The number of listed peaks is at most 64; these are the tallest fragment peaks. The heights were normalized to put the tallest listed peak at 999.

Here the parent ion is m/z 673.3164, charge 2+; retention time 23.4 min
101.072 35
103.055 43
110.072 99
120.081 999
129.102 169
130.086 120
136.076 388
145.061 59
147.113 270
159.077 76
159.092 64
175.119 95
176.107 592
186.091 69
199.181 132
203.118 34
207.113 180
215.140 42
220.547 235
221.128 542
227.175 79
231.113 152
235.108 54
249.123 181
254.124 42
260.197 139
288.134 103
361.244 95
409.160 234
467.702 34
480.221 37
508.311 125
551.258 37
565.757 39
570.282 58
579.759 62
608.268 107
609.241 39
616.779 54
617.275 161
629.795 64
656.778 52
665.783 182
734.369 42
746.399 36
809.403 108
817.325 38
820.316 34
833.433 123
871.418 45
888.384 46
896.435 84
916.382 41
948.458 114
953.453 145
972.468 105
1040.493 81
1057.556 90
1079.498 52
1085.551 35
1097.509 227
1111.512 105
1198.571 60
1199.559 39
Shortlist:
1) AYYDSC(cam)ANILR [fairly confident]
PTMs: carbamidomethylation on C6 | Intensity explained: 14% | Bond coverage: 5 of 10 | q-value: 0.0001 | Protein: Inositol hexakisphosphate and diphosphoinositol-pentakisphosphate kinase (VIP1, Q06685) | Location: 499-509 | Measured neutral mass: 1344.618 Da | Order not shown by the fragments: A1-Y2, C6-L10
Identified fragments: imm. Y at 136.08 | y(1) at 175.12 | a(2) at 207.11 | b(2) at 235.11 | y(6) at 746.40 | y(7) at 833.43 | y(8) at 948.46 | y(9) at 1111.51

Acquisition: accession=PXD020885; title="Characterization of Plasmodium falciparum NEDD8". Species sampled: Saccharomyces cerevisiae. The study asks whether Plasmodium falciparum NEDD8 is a functional NEDD8 that conjugates to cullins. HA-tagged PfNEDD8 or yeast Rub1 was expressed in a Saccharomyces cerevisiae rub1 deletion strain, and anti-HA immunoprecipitates were analysed by mass spectrometry in three independent experiments. Immunoprecipitates from the wild type strain served as the negative control. Enzyme: trypsin. Spectra were recorded on Q Exactive HF using HCD fragmentation.